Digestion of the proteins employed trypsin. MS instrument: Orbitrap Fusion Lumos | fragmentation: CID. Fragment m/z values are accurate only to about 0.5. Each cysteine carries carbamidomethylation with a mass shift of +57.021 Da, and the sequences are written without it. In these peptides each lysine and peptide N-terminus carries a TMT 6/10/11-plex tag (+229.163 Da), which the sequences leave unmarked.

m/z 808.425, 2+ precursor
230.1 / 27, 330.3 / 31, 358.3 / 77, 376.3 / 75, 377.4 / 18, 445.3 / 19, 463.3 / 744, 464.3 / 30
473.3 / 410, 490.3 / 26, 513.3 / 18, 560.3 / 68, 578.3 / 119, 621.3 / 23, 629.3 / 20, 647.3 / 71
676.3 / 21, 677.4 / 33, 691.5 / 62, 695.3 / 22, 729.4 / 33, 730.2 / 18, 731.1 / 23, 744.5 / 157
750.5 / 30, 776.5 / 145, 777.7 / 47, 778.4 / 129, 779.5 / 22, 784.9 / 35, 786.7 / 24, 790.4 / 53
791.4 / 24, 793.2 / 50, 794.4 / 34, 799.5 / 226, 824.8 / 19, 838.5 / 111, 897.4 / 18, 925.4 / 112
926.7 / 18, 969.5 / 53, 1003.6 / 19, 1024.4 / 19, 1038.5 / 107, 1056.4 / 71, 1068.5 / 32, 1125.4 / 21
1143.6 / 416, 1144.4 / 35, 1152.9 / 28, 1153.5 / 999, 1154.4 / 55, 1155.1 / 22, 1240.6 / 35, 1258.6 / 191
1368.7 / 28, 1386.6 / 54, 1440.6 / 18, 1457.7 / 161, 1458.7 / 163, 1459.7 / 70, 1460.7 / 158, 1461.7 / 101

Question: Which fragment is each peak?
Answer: 376.3 -> y1 +K | 463.3 -> y2 +S | 578.3 -> y3 +D | 691.5 -> y4 +L | 838.5 -> y5 +F | 969.5 -> y6 +M | 1056.4 -> y7 +S | 1143.6 -> y8 +S | 1258.6 -> y9 +D | 473.3 -> b2 +QD | 647.3 -> b4 +SS | 778.4 -> b5 +M | 925.4 -> b6 +F | 1038.5 -> b7 +L | 1153.5 -> b8 +D | 629.3 -> b4-H2O | 330.3 -> a1 | 799.5 -> precursor-H2O++ | 377.4 -> y1 isotope | 464.3 -> y2 isotope | 779.5 -> b5 isotope | 1144.4 -> y8 isotope | 1154.4 -> b8 isotope

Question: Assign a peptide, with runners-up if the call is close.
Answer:
  QDSSMFLDSK, confident, 99%

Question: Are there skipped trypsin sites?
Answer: The peptide contains none.

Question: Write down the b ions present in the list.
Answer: b2, b4, b5, b6, b7 and b8.

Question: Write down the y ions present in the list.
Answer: y1, y2, y3, y4, y5, y6, y7, y8 and y9.

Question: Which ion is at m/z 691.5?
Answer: m/z 691.5, ion y4, the last 4 residues (LDSK), charge 1+.